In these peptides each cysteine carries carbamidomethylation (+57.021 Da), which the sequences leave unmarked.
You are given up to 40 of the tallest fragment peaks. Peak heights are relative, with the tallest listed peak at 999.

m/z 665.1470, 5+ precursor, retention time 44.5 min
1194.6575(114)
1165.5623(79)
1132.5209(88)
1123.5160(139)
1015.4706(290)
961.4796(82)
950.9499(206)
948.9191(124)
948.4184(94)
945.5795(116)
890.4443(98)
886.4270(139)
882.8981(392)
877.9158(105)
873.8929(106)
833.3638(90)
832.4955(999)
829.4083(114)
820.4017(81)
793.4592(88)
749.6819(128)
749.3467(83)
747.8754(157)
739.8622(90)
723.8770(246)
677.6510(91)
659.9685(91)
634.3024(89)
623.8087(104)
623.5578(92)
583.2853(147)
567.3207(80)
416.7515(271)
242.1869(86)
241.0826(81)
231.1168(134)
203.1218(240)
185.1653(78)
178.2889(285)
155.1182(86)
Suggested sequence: VMVTSHLGRPTEGEYNEEFSLLPVVNYLK
Est. probability: 0.90
Alternative assignments: -
Elemental formula: C150H233N37O46S | Theoretical neutral mass: 3320.6751 Da | Precursor mass error: +7.1 ppm | Bonds covered: 9 of 28 | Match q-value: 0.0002 | Neutral mass: 3320.699 Da | Stretches of unproven order: V1-M2, V3-E14, F19-S20, P23-K29
What each peak is: 832.4955 y7 | 416.7515 y7(2+) | 945.5795 y8 | 231.1168 b2 | 747.8754 b14(2+) | 829.4083 b15(2+) | 886.4270 b16(2+) | 950.9499 b17(2+) | 634.3024 b17(3+) | 1015.4706 b18(2+) | 1132.5209 b20(2+) | 242.1869 y2-H2O | 820.4017 b15-H2O(2+) | 877.9158 b16-NH3(2+) | 1123.5160 b20-H2O(2+) | 203.1218 a2

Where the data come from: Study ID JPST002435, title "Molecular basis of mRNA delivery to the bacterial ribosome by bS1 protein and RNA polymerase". Origin (species): Escherichia coli. The sample: fraction: peptide SEC fraction 6. The digest was prepared with trypsin. Tandem mass spectra were obtained on Orbitrap Fusion Lumos by means of HCD fragmentation.